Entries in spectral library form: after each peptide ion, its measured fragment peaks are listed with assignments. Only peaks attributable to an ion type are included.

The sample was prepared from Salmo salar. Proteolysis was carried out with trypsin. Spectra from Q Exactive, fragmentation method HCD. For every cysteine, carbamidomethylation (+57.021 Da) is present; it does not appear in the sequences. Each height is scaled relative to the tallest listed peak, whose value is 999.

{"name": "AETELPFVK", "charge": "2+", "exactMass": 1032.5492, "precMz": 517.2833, "mz_array": [102.055,120.081,129.102,130.086,147.113,173.092,201.087,203.102,213.087,217.133,228.169,231.098,245.128,246.181,284.126,344.197,358.210,393.251,413.164,457.284,490.302,603.387,732.425,833.480], "intensity_array": [329,169,285,172,304,999,587,114,102,167,36,208,314,241,35,169,41,85,49,43,815,275,124,253], "ion": ["immonium E","immonium F","y1-H2O","y1-NH3","y1","a2","b2","internal ET-CO","internal ET-H2O","internal PF-CO","y2-H2O","internal ET","internal PF","y2","b3-H2O","internal PFV","internal LPF","y3","b4-H2O","internal LPFV","y4","y5","y6","y7"]}
Chance of being right: 0.99

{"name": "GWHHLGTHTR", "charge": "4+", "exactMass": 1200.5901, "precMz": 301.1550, "mz_array": [110.072,112.087,158.093,159.092,175.119,198.112,207.116,216.113,223.155,244.109,247.130,248.635,251.151,257.640,259.138,274.484,275.125,276.167,277.144,286.151,320.171,324.145,333.689,342.694,395.215,402.218,411.223,413.226,514.275,553.283,571.295,684.379], "intensity_array": [999,23,30,184,131,85,170,227,103,34,38,38,103,46,23,40,148,229,33,82,196,26,44,37,27,35,94,99,30,42,135,80], "ion": ["immonium H","immonium R-NH3","y1-NH3","immonium W","y1","y3-H2O++","y3++","a2","internal HL-CO","b2","internal HH-CO","y4-H2O++","internal HL","y4++","y2-NH3","y7+++","internal HH","y2","y5-H2O++","y5++","y8+++","internal WH","y6-H2O++","y6++","y3-H2O","y7-H2O++","y7++","y3","y4","y5-H2O","y5","y6"]}
Chance of being right: 0.99

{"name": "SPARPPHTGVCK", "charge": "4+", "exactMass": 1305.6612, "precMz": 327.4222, "mz_array": [110.072,129.102,130.086,133.043,147.113,157.097,301.161,305.664,305.915,307.143,407.218,463.232,552.787,561.797,564.282], "intensity_array": [256,999,543,382,925,194,250,104,112,518,168,225,75,170,124], "ion": ["immonium H","y1-H2O","y1-NH3","immonium C(cam)","y1","a2","b9+++","y11++++","y11++++ 13C","y2","y11+++","y4","y10-H2O++","y10++","y5"]}
Chance of being right: 0.99

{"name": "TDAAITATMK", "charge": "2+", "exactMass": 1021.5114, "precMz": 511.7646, "mz_array": [104.054,129.103,130.087,145.097,147.113,159.077,173.092,187.072,189.087,197.129,215.139,217.082,256.130,258.109,270.109,274.141,278.154,288.119,341.146,359.158,379.202,450.240,551.286,664.370,735.407,806.445], "intensity_array": [82,388,319,138,359,82,84,141,390,61,297,999,76,121,108,76,183,418,82,91,204,166,314,258,232,269], "ion": ["immonium M","y1-H2O","y1-NH3","internal TA-CO","y1","internal DA-CO","internal TA","internal DA","a2","internal IT-H2O","internal IT","b2","internal TAT-H2O","internal DAA","b3-H2O","internal TAT","y2","b3","b4-H2O","b4","y3","y4","y5","y6","y7","y8"]}
Chance of being right: 0.99

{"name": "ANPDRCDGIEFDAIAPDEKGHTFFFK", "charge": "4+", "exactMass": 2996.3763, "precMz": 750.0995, "mz_array": [102.055,120.081,129.102,130.086,147.113,157.134,158.093,169.060,185.128,186.087,187.071,213.087,231.113,249.123,263.102,294.180,300.155,334.139,342.129,371.191,374.135,392.144,441.248,570.794,667.823,676.834,689.361,703.344,712.354,804.416,814.350,829.325,861.932,883.438,886.351,999.429,1128.477,1352.658,1423.680], "intensity_array": [189,999,462,150,318,213,98,587,277,633,99,185,165,136,226,331,215,317,161,97,202,92,170,92,106,585,121,100,450,175,187,121,192,276,218,112,178,258,95], "ion": ["immonium E","immonium F","y1-H2O","y1-NH3","y1","internal AI-CO","a2","b2-NH3","internal AI","b2","internal DA","internal PD","internal TF-H2O","internal TF","internal FD","y2","internal GIE","internal FDA","internal PDE","internal DAIA","internal EFD-H2O","internal EFD","y3","y9++","y11-H2O++","y11++","y5","y12-H2O++","y12++","y14++","b15-H2O++","b7","y15++","y7","b8","b9","b10","y11","y12"]}
Chance of being right: 0.99

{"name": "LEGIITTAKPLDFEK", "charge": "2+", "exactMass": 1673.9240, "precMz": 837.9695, "mz_array": [120.081,129.102,130.087,143.118,147.113,171.113,173.093,187.072,199.180,215.139,227.176,235.107,243.134,258.146,263.103,300.156,326.172,385.245,413.241,423.223,575.312,631.857,716.909,748.388,876.474,947.514,948.513,1048.555,1149.602,1262.688], "intensity_array": [189,304,164,185,239,86,57,116,94,334,63,247,403,103,123,999,139,455,277,144,85,78,85,419,130,92,93,127,196,218], "ion": ["immonium F","y1-H2O","y1-NH3","internal GI-CO","y1","internal GI","internal TA","internal EG","internal II-CO","a2","internal II","internal DF-CO","b2","y2-H2O","internal DF","b3","internal PLD","a4","b4","y3","y10++","y11++","y13++","y6","y7","y8","y8 13C","y9","y10","y11"]}
Chance of being right: 0.99